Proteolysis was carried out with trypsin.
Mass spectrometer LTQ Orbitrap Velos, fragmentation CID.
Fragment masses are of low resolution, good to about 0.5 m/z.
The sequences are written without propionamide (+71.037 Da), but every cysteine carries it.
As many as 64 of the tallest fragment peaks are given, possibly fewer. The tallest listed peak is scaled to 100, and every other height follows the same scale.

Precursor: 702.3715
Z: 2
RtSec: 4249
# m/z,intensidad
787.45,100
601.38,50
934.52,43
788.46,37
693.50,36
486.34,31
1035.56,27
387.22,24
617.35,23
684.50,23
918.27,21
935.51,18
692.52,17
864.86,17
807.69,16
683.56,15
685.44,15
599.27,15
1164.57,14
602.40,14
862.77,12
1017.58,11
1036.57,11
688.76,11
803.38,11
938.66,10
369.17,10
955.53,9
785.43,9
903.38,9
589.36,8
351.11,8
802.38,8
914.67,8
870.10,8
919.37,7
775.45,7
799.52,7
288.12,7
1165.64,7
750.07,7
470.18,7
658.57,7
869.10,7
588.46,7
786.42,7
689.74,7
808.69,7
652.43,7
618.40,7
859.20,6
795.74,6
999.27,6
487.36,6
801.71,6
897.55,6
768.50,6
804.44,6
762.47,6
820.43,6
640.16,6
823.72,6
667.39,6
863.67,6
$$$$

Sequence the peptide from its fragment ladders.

From precursor m/z 702.3715 and charge 2+, the neutral mass comes to 1402.728 Da.

y ions read from the C-terminal end; the starting point is water plus a proton (19.018):
y2 288.12: +269.10 = a gap that fits L/I + R (order open)
y3 387.22: +99.10 = V
y4 486.34: +99.12 = V
y5 601.38: +115.04 = D
y6 787.45: +186.07 = W
y7 934.52: +147.07 = F
y8 1035.56: +101.04 = T
y9 1164.57: +129.01 = E
Last y ion to MH+: 239.17 = a gap, left open

b ladder, read from the N-terminal end, beginning with a proton (1.007):
b 369.17: +368.16 = a gap, left open
b 470.18: +101.01 = T
b 617.35: +147.17 = F
b 803.38: +186.03 = W
b 918.27: +114.89 = D

What the steps support is <gap 239.17>ETFWDVV<gap 269.10>; they leave the rest open.

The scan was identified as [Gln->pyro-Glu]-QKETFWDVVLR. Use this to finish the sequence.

239.17: [Gln->pyro-Glu]-QK, 239.127 by calculation
269.10: LR, 269.185 by calculation
Calculated mass 1402.725 Da; observed 1402.728 Da.

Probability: 0.99
Identified fragments: 288.12 [y2] | 351.11 [b3-H2O] | 369.17 [b3] | 387.22 [y3] | 470.18 [b4] | 486.34 [y4] | 487.36 [y4 iso1] | 599.27 [b5-H2O] | 601.38 [y5] | 602.40 [y5 iso1] | 617.35 [b5] | 618.40 [b5 iso1] | 693.50 [prec-H2O²⁺] | 775.45 [a6] | 785.43 [b6-H2O] | 787.45 [y6] | 788.46 [y6 iso1] | 803.38 [b6] | 804.44 [b6 iso1] | 918.27 [b7] | 919.37 [b7 iso1] | 934.52 [y7] | 935.51 [y7 iso1] | 1017.58 [y8-H2O or b8] | 1035.56 [y8] | 1036.57 [y8 iso1] | 1164.57 [y9] | 1165.64 [y9 iso1]